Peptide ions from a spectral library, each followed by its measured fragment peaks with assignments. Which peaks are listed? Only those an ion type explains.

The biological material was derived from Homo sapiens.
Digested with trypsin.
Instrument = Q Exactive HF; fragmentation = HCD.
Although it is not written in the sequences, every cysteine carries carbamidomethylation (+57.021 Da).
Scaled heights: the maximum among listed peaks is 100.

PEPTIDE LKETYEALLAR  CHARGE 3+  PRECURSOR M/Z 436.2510
101.107/5 "imm(K)",102.055/39 "imm(E)",112.087/4 "imm(R-NH3)",136.076/60 "imm(Y)",
158.093/9 "y1-NH3",175.119/59 "y1",229.131/11 "y2-NH3",236.666/6 "y4++",
242.186/8 "b2",246.156/39 "y2",342.214/8 "y3-NH3",359.241/100 "y3",
472.328/56 "y4",543.364/62 "y5",597.327/4 "y10++",635.347/8 "b5",
654.394/11 "y6-H2O",672.413/25 "y6",764.381/8 "b6",817.414/6 "b7-H2O",
835.419/14 "b7"
Confidence: high, 99%

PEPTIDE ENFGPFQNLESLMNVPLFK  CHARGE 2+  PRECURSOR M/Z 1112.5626
244.092/13 "b2",294.181/29 "y2",373.187/10 "PFQ internal",504.320/100 "y4",
603.389/9 "y5",674.299/9 "b6-H2O",717.427/9 "y6",758.409/19 "y13-NH3++",
848.459/16 "y7",961.549/10 "y8",1048.577/28 "y9",1104.064/8 "prec-NH3++",
1177.633/28 "y10",1290.700/12 "y11",1404.736/17 "y12",1532.832/9 "y13"
Confidence: high, 99%

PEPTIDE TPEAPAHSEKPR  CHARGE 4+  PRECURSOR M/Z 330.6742
102.055/13 "imm(E)",110.072/100 "imm(H)",112.087/13 "imm(R-NH3)",171.113/8 "a2",
175.119/69 "y1",199.108/20 "b2",240.134/6 "APA internal",272.172/30 "y2",
298.139/11 "PEA internal",305.410/31 "y11++++",305.663/18 "y11++++ isotope",307.835/28 "y8+++",
308.674/12 "y5++",368.200/18 "y6-H2O++",377.206/33 "y6++",406.876/11 "y11+++",
412.721/12 "y7++",461.251/40 "y8++",478.226/27 "b5-H2O",496.769/14 "y9++",
529.312/6 "y4",552.285/9 "y10-H2O++",561.292/16 "y10++",616.339/30 "y5",
824.432/8 "y7"
Confidence: high, 99%

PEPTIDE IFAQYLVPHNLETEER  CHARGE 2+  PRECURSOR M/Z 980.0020
136.076/10 "imm(Y)",169.133/3 "VP-CO internal",175.119/8 "y1",197.128/4 "VP internal",
200.103/6 "AQ internal",233.165/7 "a2",261.160/10 "b2",277.155/3 "YL internal",
292.130/4 "QY internal",304.162/5 "y2",332.198/4 "b3",347.173/7 "FAQ internal",
363.168/5 "AQY internal",405.212/3 "QYL internal",460.258/4 "b4",476.253/4 "AQYL internal",
510.233/4 "FAQY internal",534.252/3 "y4",562.776/4 "y9++",595.328/4 "a5",
606.287/3 "b5-NH3",623.320/11 "b5",736.406/5 "b6",776.375/2 "y6",
873.400/3 "y7-NH3",890.421/5 "y7",971.483/6 "prec-NH3++",1027.478/5 "y8",
1124.535/100 "y9",1223.604/18 "y10",1336.687/13 "y11",1499.757/8 "y12"
Confidence: high, 99%